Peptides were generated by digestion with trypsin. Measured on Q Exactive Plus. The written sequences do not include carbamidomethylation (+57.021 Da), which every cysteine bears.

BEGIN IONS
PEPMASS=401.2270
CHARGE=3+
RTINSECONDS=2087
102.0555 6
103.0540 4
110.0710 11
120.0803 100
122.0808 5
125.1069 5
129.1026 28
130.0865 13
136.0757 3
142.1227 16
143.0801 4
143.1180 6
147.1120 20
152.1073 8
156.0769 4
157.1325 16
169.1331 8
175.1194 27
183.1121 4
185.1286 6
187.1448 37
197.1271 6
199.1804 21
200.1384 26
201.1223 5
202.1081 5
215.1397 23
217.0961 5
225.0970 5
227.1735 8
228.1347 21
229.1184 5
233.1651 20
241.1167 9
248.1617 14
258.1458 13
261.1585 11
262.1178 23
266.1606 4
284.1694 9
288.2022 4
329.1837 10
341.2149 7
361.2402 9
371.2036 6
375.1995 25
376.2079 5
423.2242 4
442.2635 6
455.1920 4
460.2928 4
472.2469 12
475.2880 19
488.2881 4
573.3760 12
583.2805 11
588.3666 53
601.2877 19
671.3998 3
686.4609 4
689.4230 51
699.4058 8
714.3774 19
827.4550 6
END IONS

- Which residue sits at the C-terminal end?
  Lysine, symbol K.

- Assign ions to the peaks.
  {"147.1120": "y1 +K", "284.1694": "y2 +H", "371.2036": "y3 +S", "472.2469": "y4 +T", "601.2877": "y5 +E", "714.3774": "y6 +L", "827.4550": "y7 +L", "261.1585": "b2 +LF", "375.1995": "b3 +N", "488.2881": "b4 +L", "129.1026": "y1-H2O", "130.0865": "y1-NH3", "266.1606": "y2-H2O", "583.2805": "y5-H2O", "233.1651": "a2", "341.2149": "int NLL", "102.0555": "imm(E)", "110.0710": "imm(H)", "120.0803": "imm(F)"}

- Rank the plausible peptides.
  LFNLLETSHK
Match probability: 99%
Competing matches: nothing close

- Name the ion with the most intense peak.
  The peak at m/z 120.0803 is imm(F): the immonium ion of phenylalanine.

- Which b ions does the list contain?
  b2, b3 and b4.

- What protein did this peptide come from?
  DUF7794 domain-containing protein (C24_LOCUS13725, A0A5S9XF67), residues 263 to 272 (other genes whose proteins hold it: 2).